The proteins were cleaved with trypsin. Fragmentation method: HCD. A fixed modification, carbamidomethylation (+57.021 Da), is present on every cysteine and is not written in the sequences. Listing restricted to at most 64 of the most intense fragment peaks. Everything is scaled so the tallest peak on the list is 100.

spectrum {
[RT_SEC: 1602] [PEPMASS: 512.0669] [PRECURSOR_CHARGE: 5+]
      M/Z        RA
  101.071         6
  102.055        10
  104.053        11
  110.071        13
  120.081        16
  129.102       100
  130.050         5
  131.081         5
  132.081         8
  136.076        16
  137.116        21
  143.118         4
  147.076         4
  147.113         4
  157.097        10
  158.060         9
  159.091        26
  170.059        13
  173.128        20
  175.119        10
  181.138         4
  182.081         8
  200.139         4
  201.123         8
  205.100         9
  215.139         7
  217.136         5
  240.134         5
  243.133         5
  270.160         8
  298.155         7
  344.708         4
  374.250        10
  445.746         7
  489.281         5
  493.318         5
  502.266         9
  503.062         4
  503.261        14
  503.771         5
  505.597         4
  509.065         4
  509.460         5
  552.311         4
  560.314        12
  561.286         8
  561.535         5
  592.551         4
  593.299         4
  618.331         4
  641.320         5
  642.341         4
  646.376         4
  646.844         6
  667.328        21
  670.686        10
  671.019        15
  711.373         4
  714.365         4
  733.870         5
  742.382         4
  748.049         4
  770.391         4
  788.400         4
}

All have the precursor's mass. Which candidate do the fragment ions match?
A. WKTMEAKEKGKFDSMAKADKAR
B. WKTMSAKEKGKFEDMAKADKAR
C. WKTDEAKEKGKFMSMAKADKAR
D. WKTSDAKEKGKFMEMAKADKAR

The answer is WKTMSAKEKGKFEDMAKADKAR, option B. The number of matched b and y ions is 10 for A, 12 for B, 8 for C and 9 for D.

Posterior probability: 0.99
Assigned peaks:
102.055 imm E
104.053 imm M
120.081 imm F
159.091 imm W
175.119 y1
298.155 b2-NH3
344.708 y6²⁺
374.250 y3
445.746 y8²⁺
489.281 y4
503.261 y9²⁺
560.314 y5
641.320 y11²⁺
670.686 y18³⁺
671.019 y18³⁺+i
714.365 y19³⁺
733.870 y13²⁺
748.049 y20³⁺